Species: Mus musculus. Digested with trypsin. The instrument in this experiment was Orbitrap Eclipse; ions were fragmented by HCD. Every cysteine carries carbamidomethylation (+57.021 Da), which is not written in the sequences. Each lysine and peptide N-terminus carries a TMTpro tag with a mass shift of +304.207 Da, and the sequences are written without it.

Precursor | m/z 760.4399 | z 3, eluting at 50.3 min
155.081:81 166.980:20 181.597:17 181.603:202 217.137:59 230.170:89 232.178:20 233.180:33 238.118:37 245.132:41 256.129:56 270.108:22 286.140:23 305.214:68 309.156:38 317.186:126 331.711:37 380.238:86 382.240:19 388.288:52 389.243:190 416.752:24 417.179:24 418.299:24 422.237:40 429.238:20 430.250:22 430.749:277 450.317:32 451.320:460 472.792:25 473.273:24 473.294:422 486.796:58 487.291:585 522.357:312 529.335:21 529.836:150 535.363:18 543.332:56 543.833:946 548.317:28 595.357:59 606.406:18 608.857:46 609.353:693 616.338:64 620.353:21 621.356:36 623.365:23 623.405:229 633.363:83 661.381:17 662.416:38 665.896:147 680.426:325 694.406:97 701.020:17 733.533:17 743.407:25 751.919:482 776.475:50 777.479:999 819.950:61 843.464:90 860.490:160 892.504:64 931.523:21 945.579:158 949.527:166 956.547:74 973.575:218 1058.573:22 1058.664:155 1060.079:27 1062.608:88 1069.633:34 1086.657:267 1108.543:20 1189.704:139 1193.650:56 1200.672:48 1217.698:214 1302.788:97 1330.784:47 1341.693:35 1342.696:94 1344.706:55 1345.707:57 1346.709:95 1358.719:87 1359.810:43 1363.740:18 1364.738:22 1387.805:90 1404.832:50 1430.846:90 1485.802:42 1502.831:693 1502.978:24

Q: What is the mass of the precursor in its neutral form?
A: Result 2278.298 Da; calc: (m/z − 1.00728) × 3.

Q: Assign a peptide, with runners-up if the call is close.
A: RGDINLLMLGDPGTAK (99%)

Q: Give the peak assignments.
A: 777.48: y5, 543.83: b7++, 609.35: b8++, 1502.83: b11, 487.29: b6++, 751.92: b11++, 451.32: y1, 680.43: y4, 522.36: y2, 430.75: b5++, 1086.66: b7, 623.41: y3, 973.58: b6, 1217.70: b8, 389.24: y5++, 949.53: y7, 860.49: b5, 945.58: a6, 1058.66: a7, 665.90: b9++, 1189.70: a8, 317.19: b3++, 1302.79: a9, 694.41: b10++, 1387.81: b10, 843.46: b5-NH3, 1062.61: y8, 380.24: y5-H2O++, 633.36: b3, 155.08: int. PG, 956.55: b6-NH3, 305.21: intact tag, 892.50: y6, 616.34: b3-NH3, 819.95: b13-H2O++, 217.14: int. LM-CO, 256.13: int. PGT, 1193.65: y9, 1200.67: b8-NH3, 1330.78: b9, 1359.81: a10, 1485.80: b11-NH3, 245.13: int. LM, 422.24: b5-NH3++, 662.42: y4-H2O, 238.12: int. PGT-H2O, 331.71: y4-H2O++, 1069.63: b7-NH3, 743.41: b11-NH3++, 417.18: int. MLGD, 286.14: int. GDI, 270.11: int. GDP, 931.52: y7-H2O

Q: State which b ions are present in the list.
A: b3, b5, b6, b7, b8, b9, b10 and b11.